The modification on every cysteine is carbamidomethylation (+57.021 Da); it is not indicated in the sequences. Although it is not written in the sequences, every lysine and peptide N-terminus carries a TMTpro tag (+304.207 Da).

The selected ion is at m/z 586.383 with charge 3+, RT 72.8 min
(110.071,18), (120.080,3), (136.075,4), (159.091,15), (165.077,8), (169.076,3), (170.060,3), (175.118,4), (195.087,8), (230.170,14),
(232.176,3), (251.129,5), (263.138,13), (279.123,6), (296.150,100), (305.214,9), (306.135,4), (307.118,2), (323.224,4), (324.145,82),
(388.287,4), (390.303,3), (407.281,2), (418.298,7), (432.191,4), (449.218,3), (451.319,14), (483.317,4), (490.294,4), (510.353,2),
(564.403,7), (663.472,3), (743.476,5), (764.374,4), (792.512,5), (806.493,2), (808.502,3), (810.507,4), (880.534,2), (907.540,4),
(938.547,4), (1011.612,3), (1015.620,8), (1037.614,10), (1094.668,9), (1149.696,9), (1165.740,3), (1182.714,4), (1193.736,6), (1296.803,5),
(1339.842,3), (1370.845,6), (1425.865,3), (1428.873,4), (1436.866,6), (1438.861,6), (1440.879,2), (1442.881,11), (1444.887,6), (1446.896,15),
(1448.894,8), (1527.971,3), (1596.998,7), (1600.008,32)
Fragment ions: 451.319 (y1 +K) | 564.403 (y2 +L) | 663.472 (y3 +V) | 792.512 (y4 +E) | 907.540 (y5 +D) | 1339.842 (y6 +K) | 418.298 (b1 +L) | 483.317 (b3 2+ +KD) | 1094.668 (b4 +E) | 1193.736 (b5 +V) | 390.303 (a1) | 1165.740 (a5) | 305.214 (cleaved tag)
Assignment: LKDEVLK (fairly confident)
Mods: only the fixed ones
Chemical formula: C62[13C]21H144N12[15N]6O21
Calculated mass: 1756.1280 Da
Matched intensity: 14%
Cleavages seen: 6 of 6
Order taken from the database: none

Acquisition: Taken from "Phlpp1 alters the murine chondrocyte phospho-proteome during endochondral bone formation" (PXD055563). Species of origin: Mus musculus. Recorded for this sample: material: chondrocytes; extract: total protein (unenriched); fraction: 12. The proteins had been digested by trypsin. Instrument for these spectra: Orbitrap Fusion Lumos.